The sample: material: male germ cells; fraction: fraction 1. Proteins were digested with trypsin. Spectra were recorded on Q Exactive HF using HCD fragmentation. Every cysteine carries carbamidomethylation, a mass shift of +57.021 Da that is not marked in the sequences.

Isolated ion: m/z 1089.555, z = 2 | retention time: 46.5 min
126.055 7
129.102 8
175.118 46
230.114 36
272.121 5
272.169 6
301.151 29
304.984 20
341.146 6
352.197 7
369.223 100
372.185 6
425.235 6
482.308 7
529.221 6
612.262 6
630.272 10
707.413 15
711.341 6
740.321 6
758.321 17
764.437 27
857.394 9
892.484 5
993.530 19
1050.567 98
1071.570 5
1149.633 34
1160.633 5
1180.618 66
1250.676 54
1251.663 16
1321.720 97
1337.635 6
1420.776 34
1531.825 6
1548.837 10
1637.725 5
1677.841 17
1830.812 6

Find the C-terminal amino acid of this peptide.
Arginine, i.e. R.

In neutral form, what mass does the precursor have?
Take the m/z, subtract 1.00728, multiply what remains by 2, and you get 2177.095 Da.

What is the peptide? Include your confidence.
TQAAEEQVATVGTQGPQLPPR 0.99

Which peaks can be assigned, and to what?
175.118: y1; 230.114: b2; 272.121: internal AAE; 272.169: y2; 301.151: b3; 352.197: y3-NH3; 369.223: y3; 372.185: b4; 482.308: y4; 612.262: b6-H2O; 630.272: b6; 707.413: y6; 740.321: b7-H2O; 758.321: b7; 764.437: y7; 857.394: b8; 892.484: y8; 993.530: y9; 1050.567: y10; 1149.633: y11; 1250.676: y12; 1321.720: y13; 1420.776: y14; 1531.825: y15-NH3; 1548.837: y15